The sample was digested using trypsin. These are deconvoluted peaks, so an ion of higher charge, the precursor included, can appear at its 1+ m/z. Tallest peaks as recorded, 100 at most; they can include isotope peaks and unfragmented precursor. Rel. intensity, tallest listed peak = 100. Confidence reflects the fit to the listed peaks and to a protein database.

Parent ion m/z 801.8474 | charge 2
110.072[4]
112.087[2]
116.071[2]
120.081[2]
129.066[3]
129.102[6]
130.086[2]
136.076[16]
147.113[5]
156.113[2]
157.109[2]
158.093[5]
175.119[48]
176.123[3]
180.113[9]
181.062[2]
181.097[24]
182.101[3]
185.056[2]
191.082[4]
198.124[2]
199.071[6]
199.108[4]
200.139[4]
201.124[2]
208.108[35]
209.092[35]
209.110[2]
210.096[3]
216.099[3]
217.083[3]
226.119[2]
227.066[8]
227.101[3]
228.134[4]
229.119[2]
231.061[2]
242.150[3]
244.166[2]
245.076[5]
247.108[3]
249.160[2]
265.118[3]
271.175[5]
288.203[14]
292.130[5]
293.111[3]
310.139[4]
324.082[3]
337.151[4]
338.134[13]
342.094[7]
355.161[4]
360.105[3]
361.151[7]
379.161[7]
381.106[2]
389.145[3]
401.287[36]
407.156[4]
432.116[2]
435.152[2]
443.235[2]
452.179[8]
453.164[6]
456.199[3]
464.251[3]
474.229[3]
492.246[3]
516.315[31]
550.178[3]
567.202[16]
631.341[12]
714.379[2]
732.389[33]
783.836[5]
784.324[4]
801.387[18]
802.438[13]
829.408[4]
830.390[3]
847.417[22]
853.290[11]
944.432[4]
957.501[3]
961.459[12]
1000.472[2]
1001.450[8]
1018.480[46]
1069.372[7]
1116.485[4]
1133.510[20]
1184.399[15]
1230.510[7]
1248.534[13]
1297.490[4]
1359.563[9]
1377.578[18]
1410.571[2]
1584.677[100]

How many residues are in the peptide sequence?
Its length is 14 residues.

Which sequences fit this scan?
* QPEDDGNDTDDLLR | 0.99

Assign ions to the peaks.
175.119: y1
1018.480: y9
401.287: y3
209.092: b2-NH3
208.108: b2-H2O
732.389: y6
516.315: y4
847.417: y7
1133.510: y10
1377.578: y12
567.202: b5-H2O
1184.399: b11-H2O
288.203: y2
338.134: b3-NH3
1248.534: y11
961.459: y8
631.341: y5
853.290: b8-H2O
1359.563: y12-H2O
452.179: b4-H2O
227.066: internal-ED-H2O
1001.450: y9-NH3
342.094: internal-EDD-H2O
1069.372: b10-H2O
453.164: b4-NH3
199.071: internal-DT-H2O
245.076: internal-ED
271.175: y2-NH3
158.093: y1-NH3
1116.485: y10-NH3
337.151: b3-H2O
944.432: y8-NH3
355.161: b3
829.408: y7-H2O
199.108: internal-PE-CO
1297.490: b12-H2O
227.101: internal-PE
360.105: internal-EDD
210.096: b2-NH3 M+1
176.123: y1 M+1
830.390: y7-NH3
217.083: internal-DT
209.110: b2-H2O M+1
1410.571: b13-H2O
714.379: y6-H2O
231.061: internal-DD
198.124: a2
201.124: internal-DL-CO
226.119: b2
1000.472: y9-H2O
157.109: y1-H2O
112.087: imm R-NH3
229.119: internal-DL

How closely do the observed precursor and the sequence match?
The m/z should be 801.8475 in theory, so the error is -0.2 ppm.

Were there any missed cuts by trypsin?
None were missed.

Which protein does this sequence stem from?
Cilia- and flagella-associated protein 91 (SFRICE_007380, A0A2H1VPC0, Spodoptera frugiperda), residues 23 to 36; the same sequence is also encoded elsewhere (other genes: 1).

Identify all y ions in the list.
y1, y2, y3, y4, y5, y6, y7, y8, y9, y10, y11 and y12.